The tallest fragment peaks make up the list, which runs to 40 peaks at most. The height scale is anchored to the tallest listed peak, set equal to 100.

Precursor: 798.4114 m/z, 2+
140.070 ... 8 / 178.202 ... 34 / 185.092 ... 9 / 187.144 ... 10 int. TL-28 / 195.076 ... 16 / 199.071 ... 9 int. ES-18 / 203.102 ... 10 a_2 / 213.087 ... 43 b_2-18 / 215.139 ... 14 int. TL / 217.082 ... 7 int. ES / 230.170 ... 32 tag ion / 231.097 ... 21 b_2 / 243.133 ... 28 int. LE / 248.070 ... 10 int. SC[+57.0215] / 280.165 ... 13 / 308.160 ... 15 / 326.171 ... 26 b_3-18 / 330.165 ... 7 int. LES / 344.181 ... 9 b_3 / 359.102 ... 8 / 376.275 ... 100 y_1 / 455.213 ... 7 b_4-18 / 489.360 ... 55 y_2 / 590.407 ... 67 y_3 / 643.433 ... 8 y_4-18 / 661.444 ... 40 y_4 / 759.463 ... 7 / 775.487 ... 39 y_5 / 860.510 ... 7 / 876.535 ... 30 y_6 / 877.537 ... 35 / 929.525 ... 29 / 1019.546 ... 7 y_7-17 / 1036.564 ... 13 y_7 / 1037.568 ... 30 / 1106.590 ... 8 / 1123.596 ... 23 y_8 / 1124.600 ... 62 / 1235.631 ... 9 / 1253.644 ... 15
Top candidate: ETLESC[+57.0215]TNATLK[+229.1629]
Match confidence: near certain, 99%
Also possible: none close
PTMs: carbamidomethylation on C6 and a TMT 6/10/11-plex tag on K12
Formula: C63[13C]4H115N16[15N]O25S
Calculated monoisotopic mass: 1594.8075 Da
Mass error: +0.5 ppm
Bonds covered: 10 of 11
Protein's organism: Mus musculus
Precursor neutral mass: 1594.808 Da
Residues the ladder does not order: E1-T2

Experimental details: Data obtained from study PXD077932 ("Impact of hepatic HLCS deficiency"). Source organism: Mus musculus. The sample: run type: fraction series; material: liver; genotype: Hlcs floxed; time: 24 h fasted; tmt mix: eGFP-injected control and iCre-injected Hlcs liver knockout; fraction: 9. The proteins underwent trypsin digestion. The spectra come from Orbitrap Fusion Lumos, and fragmentation was by HCD.